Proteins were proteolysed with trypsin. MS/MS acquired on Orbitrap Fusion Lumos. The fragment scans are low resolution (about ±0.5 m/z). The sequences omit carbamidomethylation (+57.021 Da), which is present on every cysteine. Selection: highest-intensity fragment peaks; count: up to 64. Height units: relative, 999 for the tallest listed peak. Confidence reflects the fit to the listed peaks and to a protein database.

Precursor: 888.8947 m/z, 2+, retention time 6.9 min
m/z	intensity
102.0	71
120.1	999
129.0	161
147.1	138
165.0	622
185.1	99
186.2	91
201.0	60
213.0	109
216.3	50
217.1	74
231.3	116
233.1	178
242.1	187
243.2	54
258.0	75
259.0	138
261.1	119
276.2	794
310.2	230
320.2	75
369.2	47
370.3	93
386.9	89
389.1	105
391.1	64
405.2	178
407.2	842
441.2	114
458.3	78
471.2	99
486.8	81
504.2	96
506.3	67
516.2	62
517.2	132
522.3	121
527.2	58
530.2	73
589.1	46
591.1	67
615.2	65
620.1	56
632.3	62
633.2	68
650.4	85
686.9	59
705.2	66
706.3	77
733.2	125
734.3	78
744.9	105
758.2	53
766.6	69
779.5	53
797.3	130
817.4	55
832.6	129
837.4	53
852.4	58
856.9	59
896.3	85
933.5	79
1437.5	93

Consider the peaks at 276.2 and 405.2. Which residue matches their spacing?
Taking the difference yields 129.0, in agreement with glutamate (E), residue mass 129.0.

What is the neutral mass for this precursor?
With 1.00728 as the proton mass, (m/z − 1.00728) × 2 = 1775.775 Da.

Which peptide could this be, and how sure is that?
#1 FQEEMDTVM[+15.9949]KDPYK (confident, 98%)

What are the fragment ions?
{"147.1": "y1", "310.2": "y2", "407.2": "y3", "522.3": "y4", "650.4": "y5", "797.3": "y6", "896.3": "y7", "686.9": "y11^2+", "276.2": "b2", "405.2": "b3", "129.0": "y1-H2O", "504.2": "y4-H2O", "632.3": "y5-H2O", "258.0": "b2-H2O", "259.0": "b2-NH3", "516.2": "b4-H2O", "517.2": "b4-NH3", "506.3": "a4"}